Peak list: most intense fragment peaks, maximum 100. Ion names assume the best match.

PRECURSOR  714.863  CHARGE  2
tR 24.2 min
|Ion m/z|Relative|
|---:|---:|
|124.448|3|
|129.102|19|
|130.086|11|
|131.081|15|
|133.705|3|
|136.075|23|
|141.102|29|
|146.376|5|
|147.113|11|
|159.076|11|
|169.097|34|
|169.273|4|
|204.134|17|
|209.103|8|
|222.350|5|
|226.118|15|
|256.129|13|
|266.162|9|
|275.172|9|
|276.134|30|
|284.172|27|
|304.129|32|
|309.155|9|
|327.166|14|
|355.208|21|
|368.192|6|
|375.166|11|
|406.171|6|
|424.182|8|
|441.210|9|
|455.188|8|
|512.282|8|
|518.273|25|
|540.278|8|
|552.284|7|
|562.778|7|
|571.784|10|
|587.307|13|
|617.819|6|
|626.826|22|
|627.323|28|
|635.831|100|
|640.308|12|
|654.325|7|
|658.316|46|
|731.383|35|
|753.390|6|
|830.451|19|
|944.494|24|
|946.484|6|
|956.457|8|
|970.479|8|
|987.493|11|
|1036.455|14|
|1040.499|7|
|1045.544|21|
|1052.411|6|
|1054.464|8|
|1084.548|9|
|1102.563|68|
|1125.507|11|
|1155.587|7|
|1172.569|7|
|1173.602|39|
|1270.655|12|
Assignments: 147.113: y1; 284.172: y2; 355.208: y3; 518.273: y4; 731.383: y6; 830.451: y7; 944.494: y8; 1045.544: y9; 1102.563: y10; 1173.602: y11; 587.307: y11++; 1270.655: y12; 635.831: y12++; 159.076: b2; 256.129: b3; 327.166: b4; 129.102: y1-H2O; 130.086: y1-NH3; 266.162: y2-H2O; 1084.548: y10-H2O; 1155.587: y11-H2O; 626.826: y12-H2O++; 627.323: y12-NH3++; 309.155: b4-H2O; 131.081: a2; 141.102: int(AP-CO); 169.097: int(AP); 209.103: int(AH); 226.118: int(PAG); 441.210: int(PAGTN); 540.278: int(PAGTNV); 136.075: Y immonium
Matches:
1) SAPAGTNVNVYAHK 99%
Formula: C62H97N19O20
Calculated mass: 1427.7157 Da
Cleavages seen: 11 of 13
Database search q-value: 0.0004
Source protein: PKD domain containing protein (Fjoh_0604, A5FMD4)
Location: 742-755
Taxon: Flavobacterium johnsoniae
Stretches of unproven order: S1-A2, N9-V10

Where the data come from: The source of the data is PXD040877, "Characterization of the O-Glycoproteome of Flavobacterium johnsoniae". Sample origin: Flavobacterium johnsoniae UW101. Sample details: strain: UW101; extract: SDS-PAGE gel bands, trypsin digest. Proteolysis: trypsin. Instrument of acquisition: Orbitrap Fusion Lumos.